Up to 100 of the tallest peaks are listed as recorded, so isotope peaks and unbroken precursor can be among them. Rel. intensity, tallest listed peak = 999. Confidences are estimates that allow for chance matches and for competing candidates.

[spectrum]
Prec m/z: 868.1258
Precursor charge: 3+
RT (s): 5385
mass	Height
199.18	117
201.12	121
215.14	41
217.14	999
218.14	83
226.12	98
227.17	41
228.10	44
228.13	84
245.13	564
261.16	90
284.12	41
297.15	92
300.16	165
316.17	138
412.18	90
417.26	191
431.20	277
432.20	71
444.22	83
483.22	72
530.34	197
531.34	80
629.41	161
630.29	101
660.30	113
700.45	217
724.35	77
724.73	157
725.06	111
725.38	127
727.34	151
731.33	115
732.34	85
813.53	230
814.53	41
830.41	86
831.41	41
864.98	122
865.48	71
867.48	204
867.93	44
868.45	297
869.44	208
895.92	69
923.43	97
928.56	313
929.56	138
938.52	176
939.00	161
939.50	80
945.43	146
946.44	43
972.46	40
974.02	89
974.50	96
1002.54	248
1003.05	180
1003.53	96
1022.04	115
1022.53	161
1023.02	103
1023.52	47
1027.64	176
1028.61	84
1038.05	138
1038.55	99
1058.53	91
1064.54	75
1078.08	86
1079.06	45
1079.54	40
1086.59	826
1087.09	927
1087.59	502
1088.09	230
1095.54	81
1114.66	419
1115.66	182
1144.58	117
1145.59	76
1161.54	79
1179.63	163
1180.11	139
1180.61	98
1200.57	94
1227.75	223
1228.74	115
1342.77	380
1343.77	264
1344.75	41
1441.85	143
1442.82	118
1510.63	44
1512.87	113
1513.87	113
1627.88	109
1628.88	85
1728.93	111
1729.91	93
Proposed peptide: MLADPAGAFTDAVDLSVDLAVLGGKR
Probability: 99%
Other possibilities: none close
Molecular formula: C114H188N30O37S; Monoisotopic mass: 2601.3472 Da; Precursor mass error: +3.2 ppm; Share of listed intensity explained: 68%; Bonds covered: 21 of 25
Peak labels: 201.12 (internal-LS), 217.14 (a2), 218.14 (a2 13C), 226.12 (internal-PAG), 228.13 (internal-LGG), 245.13 (b2), 284.12 (internal-ADP), 297.15 (internal-PAGA), 300.16 (internal-LAD), 316.17 (b3), 417.26 (y4), 431.20 (b4), 432.20 (b4 13C), 444.22 (internal-PAGAF), 530.34 (y5), 629.41 (y6), 700.45 (y7), 727.34 (b8), 813.53 (y8), 814.53 (y8 13C), 864.98 (y17^2), 865.48 (y17^2 13C), 928.56 (y9), 929.56 (y9 13C), 938.52 (y18^2), 974.02 (y19^2), 1002.54 (y20^2), 1003.05 (y20^2 13C), 1027.64 (y10), 1038.05 (y21^2), 1038.55 (y21^2 13C), 1078.08 (y22-NH3^2), 1086.59 (y22^2), 1087.09 (y22^2 13C), 1087.59 (y22^2 13C2), 1088.09 (y22^2 13C3), 1114.66 (y11), 1115.66 (y11 13C), 1161.54 (b12), 1179.63 (y24^2), 1227.75 (y12), 1342.77 (y13), 1343.77 (y13 13C), 1441.85 (y14), 1512.87 (y15), 1513.87 (y15 13C), 1627.88 (y16), 1628.88 (y16 13C), 1728.93 (y17)

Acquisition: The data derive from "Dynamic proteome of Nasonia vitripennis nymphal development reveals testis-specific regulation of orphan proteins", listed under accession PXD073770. Species sampled: Nasonia vitripennis. Protein digestion was performed with trypsin. Mass spectrometer: Q Exactive HF.